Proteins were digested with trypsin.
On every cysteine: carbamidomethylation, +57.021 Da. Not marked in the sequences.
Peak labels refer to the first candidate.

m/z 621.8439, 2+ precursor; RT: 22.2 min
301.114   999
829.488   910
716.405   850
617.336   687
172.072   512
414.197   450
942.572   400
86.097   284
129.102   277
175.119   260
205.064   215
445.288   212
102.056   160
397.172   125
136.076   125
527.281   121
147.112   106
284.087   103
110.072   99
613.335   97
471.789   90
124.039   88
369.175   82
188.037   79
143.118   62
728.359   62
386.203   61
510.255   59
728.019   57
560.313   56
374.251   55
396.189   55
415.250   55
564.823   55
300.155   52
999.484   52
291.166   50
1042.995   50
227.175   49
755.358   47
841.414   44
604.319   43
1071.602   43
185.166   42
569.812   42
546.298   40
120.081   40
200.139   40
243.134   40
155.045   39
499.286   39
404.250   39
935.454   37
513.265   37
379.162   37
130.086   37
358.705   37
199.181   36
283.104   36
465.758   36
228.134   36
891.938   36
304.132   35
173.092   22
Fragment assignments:
175.119 y1+
374.251 y3+
445.288 y4+
560.313 y5+
617.336 y6+
716.405 y7+
358.705 y7++
829.488 y8+
415.250 y8++
942.572 y9+
471.789 y9++
564.823 y11++
172.072 b2+
301.114 b3+
414.197 b4+
527.281 b5+
155.045 b2-NH3+
283.104 b3-H2O+
284.087 b3-NH3+
396.189 b4-H2O+
397.172 b4-NH3+
510.255 b5-NH3+
386.203 a4+
499.286 a5+
613.335 prec-NH3++
199.181 internal-II-CO
200.139 internal-AK
227.175 internal-II
243.134 internal-EI
300.155 internal-GEI
86.097 imm(L/I)
102.056 imm(E)
Suggested sequence: NGEIIVGDAAKR [near certain, 99%]
Modified residues: none
Formula: C52H91N17O18
Calculated monoisotopic mass: 1241.6728 Da
Backbone bonds with an ion: 10 of 11
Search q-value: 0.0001
Measured neutral mass: 1241.673 Da